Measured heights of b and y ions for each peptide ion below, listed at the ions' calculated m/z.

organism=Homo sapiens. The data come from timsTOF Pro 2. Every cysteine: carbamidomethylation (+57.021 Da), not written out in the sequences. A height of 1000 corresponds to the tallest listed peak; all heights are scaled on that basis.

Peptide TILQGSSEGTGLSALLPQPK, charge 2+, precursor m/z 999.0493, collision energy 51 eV
456.282 582 = b4+
469.277 467 = y4+
513.303 380 = b5+
582.361 918 = y5+
600.335 1000 = b6+
687.367 348 = b7+
816.410 255 = b8+
853.514 277 = y8+
966.598 196 = y9+
974.479 418 = b10+
1023.620 402 = y10+
1124.667 402 = y11+
1144.584 174 = b12+
1181.689 326 = y12+
1310.731 353 = y13+
1397.763 266 = y14+
1528.822 397 = b16+
1541.817 397 = y16+

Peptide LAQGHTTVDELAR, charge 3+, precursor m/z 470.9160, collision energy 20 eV
359.240 366 = y3+
462.233 300 = b9++
488.283 841 = y4+
521.270 411 = y9++
526.754 282 = b10++
549.781 1000 = y10++
583.296 288 = b11++
603.310 748 = y5+
608.315 204 = b6+
613.810 799 = y11++
649.328 501 = y12++
702.378 351 = y6+
709.363 357 = b7+
803.426 387 = y7+
808.431 351 = b8+
904.473 240 = y8+
1098.554 210 = y10+

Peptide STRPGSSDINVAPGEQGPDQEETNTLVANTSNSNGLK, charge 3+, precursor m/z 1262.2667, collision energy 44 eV
345.188 935 = b3+
557.778 1000 = b11++
609.328 697 = y12++
788.353 771 = b8+
934.459 254 = y9+
1005.496 771 = y10+
1104.564 254 = y11+
1114.549 771 = b11+
1185.586 697 = b12+
1318.696 451 = y13+
1341.118 779 = b26++

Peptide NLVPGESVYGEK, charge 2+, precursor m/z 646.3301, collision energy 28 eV
228.134 801 = b2+
327.203 863 = b3+
496.240 368 = y4+
595.309 361 = y5+
682.341 422 = y6+
868.405 307 = y8+
965.457 1000 = y9+
1064.526 404 = y10+
1177.610 199 = y11+

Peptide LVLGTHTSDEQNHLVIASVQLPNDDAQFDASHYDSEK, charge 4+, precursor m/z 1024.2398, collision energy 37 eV
478.214 592 = y4+
641.278 883 = y5+
699.302 718 = y12++
716.844 708 = b13++
773.386 748 = b14++
778.337 281 = y6+
822.921 587 = b15++
871.350 1000 = y15++
879.463 641 = b16++
914.981 548 = b17++
919.877 650 = y16++
924.479 44 = b9+
976.419 53 = y17++
1040.448 617 = y18++
1072.061 476 = b20++
1128.603 248 = b21++
1181.580 359 = b11+
1198.501 476 = y10+
1331.635 359 = y24++
1448.725 281 = b27++

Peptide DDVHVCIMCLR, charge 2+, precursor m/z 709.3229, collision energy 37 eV
330.130 456 = b3+
448.234 1000 = y3+
467.188 480 = b4+
566.257 529 = b5+
692.358 233 = y5+
726.288 335 = b6+
852.389 345 = y6+
951.457 437 = y7+
970.412 325 = b8+
1088.516 447 = y8+

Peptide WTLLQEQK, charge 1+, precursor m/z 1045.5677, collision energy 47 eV
404.214 1000 = y3+
532.273 855 = y4+
645.357 895 = y5+
758.441 210 = y6+
771.404 476 = b6+
899.462 871 = b7+